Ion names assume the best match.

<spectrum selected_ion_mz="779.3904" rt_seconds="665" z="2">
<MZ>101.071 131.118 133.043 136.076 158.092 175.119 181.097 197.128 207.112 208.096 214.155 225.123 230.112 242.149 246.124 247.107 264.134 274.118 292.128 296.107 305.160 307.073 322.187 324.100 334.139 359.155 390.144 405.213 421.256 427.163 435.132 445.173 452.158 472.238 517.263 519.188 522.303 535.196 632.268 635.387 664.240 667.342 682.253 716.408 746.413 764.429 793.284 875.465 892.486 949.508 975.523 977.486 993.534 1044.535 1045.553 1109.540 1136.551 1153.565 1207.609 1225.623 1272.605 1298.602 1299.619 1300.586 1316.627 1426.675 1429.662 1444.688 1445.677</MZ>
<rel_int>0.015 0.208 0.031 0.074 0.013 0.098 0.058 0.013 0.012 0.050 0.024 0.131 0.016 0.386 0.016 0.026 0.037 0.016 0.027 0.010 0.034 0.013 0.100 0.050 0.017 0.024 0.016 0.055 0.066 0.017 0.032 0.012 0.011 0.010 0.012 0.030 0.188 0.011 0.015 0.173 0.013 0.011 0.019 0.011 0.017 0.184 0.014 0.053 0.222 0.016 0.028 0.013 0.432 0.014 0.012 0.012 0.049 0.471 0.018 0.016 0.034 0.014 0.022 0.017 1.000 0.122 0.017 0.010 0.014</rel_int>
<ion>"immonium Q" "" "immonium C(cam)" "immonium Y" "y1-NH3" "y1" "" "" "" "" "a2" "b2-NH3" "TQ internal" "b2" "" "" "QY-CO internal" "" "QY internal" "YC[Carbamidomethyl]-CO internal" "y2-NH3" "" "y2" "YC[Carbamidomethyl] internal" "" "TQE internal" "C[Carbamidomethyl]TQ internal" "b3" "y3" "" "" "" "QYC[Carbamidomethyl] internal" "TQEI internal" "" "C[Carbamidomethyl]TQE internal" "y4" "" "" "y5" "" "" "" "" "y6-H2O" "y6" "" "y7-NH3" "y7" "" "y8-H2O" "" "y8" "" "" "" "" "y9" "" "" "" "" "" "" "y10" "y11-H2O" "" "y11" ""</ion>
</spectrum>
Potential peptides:
#1 IQYC[Carbamidomethyl]TQEITVFR - very strong
Modifications: carbamidomethylation on C4
Chemical formula: C69H108N18O21S
Calculated monoisotopic mass: 1556.7657 Da
Precursor mass error: +0.3 ppm
Matched intensity: 83%
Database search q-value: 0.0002
Measured neutral mass: 1556.766 Da
Residues the ladder does not order: none

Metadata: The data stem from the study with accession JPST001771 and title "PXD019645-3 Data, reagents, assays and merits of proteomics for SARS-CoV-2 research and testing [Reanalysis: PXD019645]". Conditions of this sample: material: cells. Protease used: trypsin. Spectrometer: Orbitrap Fusion Lumos.